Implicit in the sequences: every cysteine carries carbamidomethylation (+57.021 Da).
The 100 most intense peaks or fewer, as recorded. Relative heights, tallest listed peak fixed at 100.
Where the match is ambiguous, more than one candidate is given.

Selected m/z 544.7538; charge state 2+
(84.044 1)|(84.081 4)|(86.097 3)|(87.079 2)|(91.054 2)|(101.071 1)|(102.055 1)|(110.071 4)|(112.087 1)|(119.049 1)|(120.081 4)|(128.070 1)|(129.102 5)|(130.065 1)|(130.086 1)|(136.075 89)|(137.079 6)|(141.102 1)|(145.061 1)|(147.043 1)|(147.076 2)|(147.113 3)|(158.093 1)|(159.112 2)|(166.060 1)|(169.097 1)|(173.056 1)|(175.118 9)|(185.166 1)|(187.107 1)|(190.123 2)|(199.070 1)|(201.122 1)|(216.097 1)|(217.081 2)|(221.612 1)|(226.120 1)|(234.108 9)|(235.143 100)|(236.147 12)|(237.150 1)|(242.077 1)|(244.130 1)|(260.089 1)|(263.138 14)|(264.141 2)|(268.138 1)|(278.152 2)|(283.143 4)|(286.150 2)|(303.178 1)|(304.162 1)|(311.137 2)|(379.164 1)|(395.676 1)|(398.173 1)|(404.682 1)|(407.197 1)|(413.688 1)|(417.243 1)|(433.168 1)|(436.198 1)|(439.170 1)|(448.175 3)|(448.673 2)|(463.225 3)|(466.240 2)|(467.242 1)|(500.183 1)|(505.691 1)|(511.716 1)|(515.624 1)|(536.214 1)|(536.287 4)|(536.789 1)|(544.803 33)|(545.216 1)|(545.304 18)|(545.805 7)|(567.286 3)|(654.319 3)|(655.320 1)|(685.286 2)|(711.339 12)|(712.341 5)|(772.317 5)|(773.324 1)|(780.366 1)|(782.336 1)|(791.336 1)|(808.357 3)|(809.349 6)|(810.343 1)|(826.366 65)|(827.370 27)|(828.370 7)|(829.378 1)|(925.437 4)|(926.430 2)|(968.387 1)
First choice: YVN[Deamidated]GSTYQR - 0.99
Modifications: deamidation on N3
Chemical formula: C47H69N13O17
Calculated monoisotopic mass: 1087.4934 Da
Precursor error: -0.4 ppm
Share of listed intensity explained: 70%
Source protein: Pre-mRNA-processing-splicing factor 8 (PRPF8, Q6P2Q9)
Protein positions: 219-227
Observed mass: 1087.493 Da
Peaks accounted for:
m/z 84.044: immonium Q-NH3
m/z 101.071: immonium Q
m/z 112.087: immonium R-NH3
m/z 136.075: immonium Y
m/z 137.079: immonium Y isotope
m/z 145.061: GS internal
m/z 158.093: y1-NH3
m/z 173.056: N[Deamidated]G internal
m/z 175.118: y1
m/z 235.143: a2
m/z 236.147: a2 isotope
m/z 237.150: a2 2nd isotope
m/z 242.077: N[Deamidated]GS-H2O internal
m/z 260.089: N[Deamidated]GS internal
m/z 263.138: b2
m/z 264.141: b2 isotope
m/z 286.150: y2-NH3
m/z 303.178: y2
m/z 404.682: y7-H2O++
m/z 413.688: y7++
m/z 463.225: y8++
m/z 466.240: y3
m/z 467.242: y3 isotope
m/z 567.286: y4
m/z 654.319: y5
m/z 655.320: y5 isotope
m/z 711.339: y6
m/z 712.341: y6 isotope
m/z 808.357: y7-H2O
m/z 826.366: y7
m/z 827.370: y7 isotope
m/z 828.370: y7 2nd isotope
m/z 829.378: y7 3rd isotope
m/z 925.437: y8

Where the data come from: The sample was taken from Homo sapiens. Conditions of this sample: strain: K562; treatment: none (nuclear proteome); extract: nuclear extract, FASP digest; method: label-free, SAX fractionation; fraction: SAX pH 6. Peptides were produced with trypsin as the protease. The peptide ions were fragmented by HCD.